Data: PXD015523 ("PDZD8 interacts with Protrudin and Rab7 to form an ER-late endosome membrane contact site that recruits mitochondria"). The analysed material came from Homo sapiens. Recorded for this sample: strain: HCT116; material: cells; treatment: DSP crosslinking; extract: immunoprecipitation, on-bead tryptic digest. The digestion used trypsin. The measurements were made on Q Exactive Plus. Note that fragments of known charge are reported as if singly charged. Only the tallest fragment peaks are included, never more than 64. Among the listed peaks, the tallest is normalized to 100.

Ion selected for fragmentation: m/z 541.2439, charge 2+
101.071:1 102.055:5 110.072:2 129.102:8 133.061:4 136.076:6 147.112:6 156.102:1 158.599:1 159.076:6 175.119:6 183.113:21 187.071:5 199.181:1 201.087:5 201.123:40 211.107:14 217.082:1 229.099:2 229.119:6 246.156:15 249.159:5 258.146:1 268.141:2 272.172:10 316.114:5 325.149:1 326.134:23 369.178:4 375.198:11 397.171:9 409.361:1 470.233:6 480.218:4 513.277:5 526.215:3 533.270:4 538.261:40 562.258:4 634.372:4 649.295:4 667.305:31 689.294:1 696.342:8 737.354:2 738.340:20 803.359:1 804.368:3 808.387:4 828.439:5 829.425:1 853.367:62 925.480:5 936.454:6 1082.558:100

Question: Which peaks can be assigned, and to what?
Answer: 102.055: a1, 136.076: Y immonium, 159.076: int. DA-CO, 175.119: y1, 187.071: int. DA, 201.087: int. AE, 201.123: a2, 211.107: b2-H2O, 229.119: b2, 246.156: y2, 316.114: int. DAE, 325.149: y5-H2O^2+, 326.134: b3-H2O, 375.198: y3, 397.171: b4-H2O, 526.215: b5-H2O, 538.261: y4, 649.295: y5-H2O, 667.305: y5, 738.340: y6, 853.367: y7

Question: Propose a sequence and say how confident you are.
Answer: EVDAEYEAR
Certainty: very strong

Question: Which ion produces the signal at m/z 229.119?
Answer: m/z 229.119 is b2: the first 2 residues (EV), charge 1+.

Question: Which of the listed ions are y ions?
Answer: y1, y2, y3, y4, y5, y6 and y7.

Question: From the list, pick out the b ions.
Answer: b2.